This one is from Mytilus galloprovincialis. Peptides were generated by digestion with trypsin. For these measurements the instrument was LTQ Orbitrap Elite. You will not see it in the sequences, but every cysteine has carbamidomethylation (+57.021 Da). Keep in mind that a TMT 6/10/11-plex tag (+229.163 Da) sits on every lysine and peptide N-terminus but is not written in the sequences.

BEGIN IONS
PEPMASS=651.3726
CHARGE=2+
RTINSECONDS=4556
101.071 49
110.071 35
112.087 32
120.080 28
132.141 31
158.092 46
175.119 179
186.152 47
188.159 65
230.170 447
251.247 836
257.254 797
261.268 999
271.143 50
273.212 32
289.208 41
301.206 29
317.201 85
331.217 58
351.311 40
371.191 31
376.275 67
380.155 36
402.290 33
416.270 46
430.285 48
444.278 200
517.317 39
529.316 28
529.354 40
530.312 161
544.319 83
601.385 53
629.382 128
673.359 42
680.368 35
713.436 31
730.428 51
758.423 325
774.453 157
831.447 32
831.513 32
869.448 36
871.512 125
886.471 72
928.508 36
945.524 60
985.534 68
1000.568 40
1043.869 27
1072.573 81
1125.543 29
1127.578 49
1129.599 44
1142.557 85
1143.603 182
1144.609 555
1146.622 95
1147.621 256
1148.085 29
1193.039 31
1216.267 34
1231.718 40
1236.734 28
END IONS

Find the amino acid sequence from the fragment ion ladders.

The precursor ion (m/z 651.3726, charge 2+) has a neutral mass of 1300.731 Da.

y ladder, starting at 19.018 for water plus a proton, read from the C-terminus:
y1 175.119: +156.101 = R
y 544.319: +369.200 = unidentified residues
y 673.359: +129.040 = E
y 886.471: +213.112 = possibly G + R, or N + V (order not shown)
y 985.534: +99.063 = V
Step from the last y ion to MH+: 316.20 = S with the terminal +229.16

b series | from N-terminus | start H+ (1.007):
b1 317.201: +316.194 = S with the terminal +229.16
b2 416.270: +99.069 = V
b3 530.312: +114.042 = N
b4 629.382: +99.070 = V
b5 758.423: +129.041 = E
b6 871.512: +113.089 = L/I
The last b ion falls 412.22 short of MH+ minus water, which corresponds to unidentified residues

Between the cleavages of b 871.512 and y 175.119, by the precursor mass: 256.11 = perhaps Q + Q

From these steps alone: SVNVEL<256.11>R. Leu and Ile weigh the same, so both are written L.

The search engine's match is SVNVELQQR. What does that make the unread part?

- QQ: calculated 256.117, observed 256.11
Whole peptide: calculated 1300.730 Da, measured 1300.731.

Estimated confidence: near certain, 99%
Peak assignments:
101.071 → imm(Q)
112.087 → imm(R-NH3)
158.092 → y_1-NH3
175.119 → y_1
230.170 → tag ion
289.208 → a_1
317.201 → b_1
416.270 → b_2
530.312 → b_3
544.319 → y_4
601.385 → a_4
629.382 → b_4
673.359 → y_5
730.428 → a_5
758.423 → b_5
869.448 → y_7-NH3
871.512 → b_6
886.471 → y_7
985.534 → y_8